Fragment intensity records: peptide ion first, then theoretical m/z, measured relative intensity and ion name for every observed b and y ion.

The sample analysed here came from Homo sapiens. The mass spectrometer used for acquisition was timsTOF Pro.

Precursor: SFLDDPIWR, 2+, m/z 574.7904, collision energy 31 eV
235.11 251 b2 | 361.20 173 y2 | 463.22 210 b4
474.28 48 y3 | 571.34 999 y4 | 578.25 91 b5
686.36 545 y5 | 801.39 483 y6 | 914.47 308 y7
1061.54 125 y8

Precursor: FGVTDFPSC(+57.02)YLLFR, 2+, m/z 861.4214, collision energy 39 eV
322.19 888 y2 | 405.21 603 b4 | 520.24 999 b5
548.36 430 y4 | 667.31 389 b6 | 764.36 402 b7
851.39 534 b8 | 871.45 340 y6 | 958.48 381 y7
1055.53 958 y8 | 1202.60 486 y9 | 1317.63 659 y10

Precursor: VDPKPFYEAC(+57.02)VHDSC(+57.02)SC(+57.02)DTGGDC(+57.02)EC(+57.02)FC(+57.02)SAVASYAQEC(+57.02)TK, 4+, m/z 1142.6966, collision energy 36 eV
408.19 716 y3 | 665.29 928 y5 | 736.33 472 y6
737.82 841 y13++ | 899.39 897 y7 | 986.42 511 y8
1057.46 991 y9 | 1156.53 999 y10 | 1163.46 865 b20++
1474.63 559 y13

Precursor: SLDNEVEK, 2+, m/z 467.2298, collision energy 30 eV
375.22 289 y3 | 430.19 435 b4 | 504.27 220 y4
618.31 190 y5 | 733.34 999 y6 | 846.42 258 y7

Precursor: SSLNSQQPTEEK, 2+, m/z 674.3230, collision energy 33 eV
405.20 430 y3 | 489.23 328 b5 | 603.30 999 y5
617.29 704 b6 | 731.36 386 y6 | 842.40 222 b8
859.42 333 y7 | 946.45 309 y8 | 1060.49 391 y9

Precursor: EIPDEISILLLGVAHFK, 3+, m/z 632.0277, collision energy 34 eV
243.13 871 b2 | 431.24 819 y3 | 455.21 726 b4
502.28 495 y4 | 601.35 504 y5 | 658.37 819 y6
771.45 649 y7 | 784.37 794 b7 | 826.47 555 y15++
884.54 418 y8 | 897.46 837 b8 | 997.62 999 y9
1110.70 512 y10 | 1197.74 487 y11 | 1310.82 495 y12

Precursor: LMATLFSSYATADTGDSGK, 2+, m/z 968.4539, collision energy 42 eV
245.13 539 b2 | 316.17 827 b3 | 406.19 859 y4
417.22 702 b4 | 530.30 796 b5 | 564.26 624 y6
677.37 632 b6 | 679.29 999 y7 | 750.33 734 y8
764.40 546 b7 | 851.37 226 y9 | 1014.50 609 b9
1172.51 359 y12 | 1259.54 539 y13 | 1406.61 164 y14
1519.69 312 y15 | 1691.78 211 y17

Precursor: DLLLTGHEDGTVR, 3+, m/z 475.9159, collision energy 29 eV
229.12 53 b2 | 274.19 349 y2 | 342.20 40 b3
375.24 517 y3 | 407.20 774 y7++ | 432.26 588 y4
435.71 813 y8++ | 486.23 548 y9++ | 526.26 716 b10++
542.77 623 y10++ | 547.28 628 y5 | 599.31 477 y11++
676.33 999 y6 | 813.38 685 y7 | 870.41 623 y8
971.45 566 y9 | 1084.54 256 y10

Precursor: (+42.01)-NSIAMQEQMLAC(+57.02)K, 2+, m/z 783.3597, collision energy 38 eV
357.18 627 b3 | 428.21 117 b4 | 559.25 355 b5
944.41 372 b8 | 1209.54 999 y10 | 1419.61 200 b12

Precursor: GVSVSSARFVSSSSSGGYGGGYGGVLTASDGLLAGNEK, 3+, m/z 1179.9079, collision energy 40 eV
447.22 999 y4 | 631.34 496 y6 | 801.45 321 y8
889.95 729 y19++ | 916.47 394 y9 | 1003.51 408 y10
1057.01 576 y23++ | 1074.54 314 y11 | 1144.05 759 y25++
1175.59 525 y12 | 1187.56 408 y26++ | 1288.67 759 y13
1425.70 481 b15 | 1574.76 66 b35++

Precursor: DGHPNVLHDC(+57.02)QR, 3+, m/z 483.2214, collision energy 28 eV
463.21 303 y3 | 464.23 870 y7++ | 521.21 772 b5
569.77 855 y9++ | 578.24 999 y4 | 620.28 833 b6
715.29 900 y5 | 828.38 636 y6 | 927.45 605 y7
1041.49 356 y8 | 1138.54 401 y9